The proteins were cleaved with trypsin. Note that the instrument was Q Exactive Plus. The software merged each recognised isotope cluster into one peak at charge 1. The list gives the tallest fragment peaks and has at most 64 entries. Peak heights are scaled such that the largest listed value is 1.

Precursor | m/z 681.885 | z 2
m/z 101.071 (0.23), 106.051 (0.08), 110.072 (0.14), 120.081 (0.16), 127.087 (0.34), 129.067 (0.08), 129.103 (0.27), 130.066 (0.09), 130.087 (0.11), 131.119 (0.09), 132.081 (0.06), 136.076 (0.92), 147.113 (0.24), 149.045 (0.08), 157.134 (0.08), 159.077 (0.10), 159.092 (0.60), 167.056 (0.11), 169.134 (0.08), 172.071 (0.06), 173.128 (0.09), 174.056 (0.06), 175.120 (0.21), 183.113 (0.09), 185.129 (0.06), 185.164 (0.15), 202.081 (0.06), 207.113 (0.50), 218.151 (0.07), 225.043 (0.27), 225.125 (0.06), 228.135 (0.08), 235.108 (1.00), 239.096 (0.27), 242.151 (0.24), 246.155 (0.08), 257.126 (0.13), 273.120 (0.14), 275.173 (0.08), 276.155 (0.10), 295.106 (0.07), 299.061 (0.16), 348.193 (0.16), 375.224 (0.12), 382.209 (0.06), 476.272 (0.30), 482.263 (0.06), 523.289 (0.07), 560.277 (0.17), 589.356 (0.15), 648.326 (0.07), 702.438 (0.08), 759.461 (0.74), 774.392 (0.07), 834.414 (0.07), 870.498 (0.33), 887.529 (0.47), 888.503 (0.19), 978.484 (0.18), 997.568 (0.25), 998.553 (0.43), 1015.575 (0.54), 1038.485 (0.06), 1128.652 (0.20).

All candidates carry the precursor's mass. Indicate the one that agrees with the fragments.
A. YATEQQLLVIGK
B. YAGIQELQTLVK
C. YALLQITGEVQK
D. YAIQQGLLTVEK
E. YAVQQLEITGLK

YAIQQGLLTVEK (D).

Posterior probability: 0.99
Marked peaks: 101.071 = imm(Q), 129.103 = y(1)-H2O, 130.087 = y(1)-NH3, 136.076 = imm(Y), 147.113 = y(1), 157.134 = internal-AI-CO, 185.129 = internal-AI, 207.113 = a(2), 235.108 = b(2), 242.151 = internal-IQ, 257.126 = internal-QQ, 276.155 = y(2), 348.193 = b(3), 375.224 = y(3), 476.272 = y(4), 589.356 = y(5), 702.438 = y(6), 759.461 = y(7), 870.498 = y(8)-NH3, 887.529 = y(8), 997.568 = y(9)-H2O, 998.553 = y(9)-NH3, 1015.575 = y(9), 1128.652 = y(10)